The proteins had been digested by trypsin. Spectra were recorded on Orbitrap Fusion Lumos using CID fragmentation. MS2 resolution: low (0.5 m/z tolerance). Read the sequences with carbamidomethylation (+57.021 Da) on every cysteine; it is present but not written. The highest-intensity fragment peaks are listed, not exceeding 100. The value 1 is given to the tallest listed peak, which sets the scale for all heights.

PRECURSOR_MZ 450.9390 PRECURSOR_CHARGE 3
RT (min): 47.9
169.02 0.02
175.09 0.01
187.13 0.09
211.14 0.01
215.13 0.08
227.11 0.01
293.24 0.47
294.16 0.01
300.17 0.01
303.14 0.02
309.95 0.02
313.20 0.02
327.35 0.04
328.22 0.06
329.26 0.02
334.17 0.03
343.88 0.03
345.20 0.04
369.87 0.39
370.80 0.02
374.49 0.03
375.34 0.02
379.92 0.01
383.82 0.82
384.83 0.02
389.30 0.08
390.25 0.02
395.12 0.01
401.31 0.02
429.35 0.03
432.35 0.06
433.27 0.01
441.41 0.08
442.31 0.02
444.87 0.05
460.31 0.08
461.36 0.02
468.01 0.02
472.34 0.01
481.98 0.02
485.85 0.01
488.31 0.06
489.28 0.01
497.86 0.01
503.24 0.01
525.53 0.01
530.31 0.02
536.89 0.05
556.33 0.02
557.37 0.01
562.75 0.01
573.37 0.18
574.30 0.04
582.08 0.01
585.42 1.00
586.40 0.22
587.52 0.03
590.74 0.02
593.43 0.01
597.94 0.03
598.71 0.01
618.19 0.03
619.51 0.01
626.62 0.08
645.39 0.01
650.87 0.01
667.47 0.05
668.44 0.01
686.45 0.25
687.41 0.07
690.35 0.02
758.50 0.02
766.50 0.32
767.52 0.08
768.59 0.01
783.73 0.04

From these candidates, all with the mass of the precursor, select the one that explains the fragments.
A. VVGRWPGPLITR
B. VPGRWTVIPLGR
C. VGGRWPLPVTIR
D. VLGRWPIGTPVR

C, which is VGGRWPLPVTIR.

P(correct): 99%
Interpreted peaks:
293.24: y5^2
327.35: b6^2
383.82: b7^2
389.30: y3
390.25: y3+i
432.35: b8^2
481.98: b9^2
488.31: y4
489.28: y4+i
556.33: b5
585.42: y5
586.40: y5+i
597.94: y10^2
626.62: y11^2
766.50: b7
767.52: b7+i